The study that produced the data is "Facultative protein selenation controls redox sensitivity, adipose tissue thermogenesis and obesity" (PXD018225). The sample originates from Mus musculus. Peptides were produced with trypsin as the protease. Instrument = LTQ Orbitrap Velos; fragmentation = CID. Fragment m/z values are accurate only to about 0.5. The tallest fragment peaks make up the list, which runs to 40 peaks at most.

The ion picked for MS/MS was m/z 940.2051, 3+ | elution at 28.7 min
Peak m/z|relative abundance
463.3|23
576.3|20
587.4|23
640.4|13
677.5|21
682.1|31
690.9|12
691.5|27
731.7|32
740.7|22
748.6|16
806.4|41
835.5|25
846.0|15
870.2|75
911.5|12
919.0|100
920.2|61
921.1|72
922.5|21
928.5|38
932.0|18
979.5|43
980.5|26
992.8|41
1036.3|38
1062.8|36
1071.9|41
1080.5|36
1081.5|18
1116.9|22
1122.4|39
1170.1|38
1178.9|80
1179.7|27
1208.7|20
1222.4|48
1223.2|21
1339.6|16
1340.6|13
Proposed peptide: (tmt)-K(tmt)PPPATGTATVMQTGSSATLSK(tmt)
ID confidence: confident
Alternative assignments: n/a
Calculated mass: 2817.5879 Da
Precursor error: +2.0 ppm
Matched intensity: 66%
Species: Mus musculus
Observed mass: 2817.593 Da
Ion assignments: 463.3 is y2, 576.3 is y3, 587.4 is b1, 640.4 is b9++, 677.5 is y4, 690.9 is b10++, 731.7 is b11-H2O++, 740.7 is b11++, 748.6 is y5, 806.4 is y14++ or b12++, 835.5 is y6, 870.2 is b13++, 911.5 is b14-H2O++, 922.5 is y7, 979.5 is y8, 980.5 is y8 13C, 992.8 is b16++, 1036.3 is b17++, 1062.8 is b18-H2O++, 1071.9 is b18++, 1080.5 is y9, 1081.5 is y9 13C, 1116.9 is y21++, 1122.4 is b19++, 1178.9 is b20++, 1208.7 is y10, 1222.4 is b21++, 1339.6 is y11, 1340.6 is y11 13C